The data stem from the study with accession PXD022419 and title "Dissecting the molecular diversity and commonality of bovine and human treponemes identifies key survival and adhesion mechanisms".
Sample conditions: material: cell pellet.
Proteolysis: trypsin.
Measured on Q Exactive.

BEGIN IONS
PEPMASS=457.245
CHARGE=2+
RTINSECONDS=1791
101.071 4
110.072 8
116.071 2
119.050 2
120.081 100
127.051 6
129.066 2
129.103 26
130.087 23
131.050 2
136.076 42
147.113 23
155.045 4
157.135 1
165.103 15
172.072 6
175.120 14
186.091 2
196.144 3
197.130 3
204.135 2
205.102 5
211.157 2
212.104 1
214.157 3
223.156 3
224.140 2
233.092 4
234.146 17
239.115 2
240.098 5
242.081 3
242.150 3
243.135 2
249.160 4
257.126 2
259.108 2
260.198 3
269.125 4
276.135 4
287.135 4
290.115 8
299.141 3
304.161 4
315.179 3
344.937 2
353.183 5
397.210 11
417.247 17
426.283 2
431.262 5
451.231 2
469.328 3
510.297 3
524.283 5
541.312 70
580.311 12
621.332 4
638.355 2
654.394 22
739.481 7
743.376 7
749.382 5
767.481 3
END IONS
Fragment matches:
147.113 → y1
234.146 → y2
397.210 → y3
510.297 → y4
638.355 → y5
276.135 → b2
129.103 → y1-H2O
130.087 → y1-NH3
621.332 → y5-NH3
749.382 → y6-NH3
259.108 → b2-NH3
214.157 → int QL-CO
242.150 → int QL
257.126 → int QQ
101.071 → Q immonium
120.081 → F immonium
136.076 → Y immonium
Peptide: FQQLYSK
Confidence: confident
Modified residues: none
Calculated mass: 912.4705 Da
Matched intensity: 48%
Bond coverage: 5 of 6
From protein: Uncharacterized protein (FUT82_16415, A0A0B7GZK3)
Residues whose order the peaks leave open: F1-Q2
Probably mixed in: RVVADIIK (2+), giving y2 260.198, b4 426.283, b5 541.312, b6 654.394, b7 767.481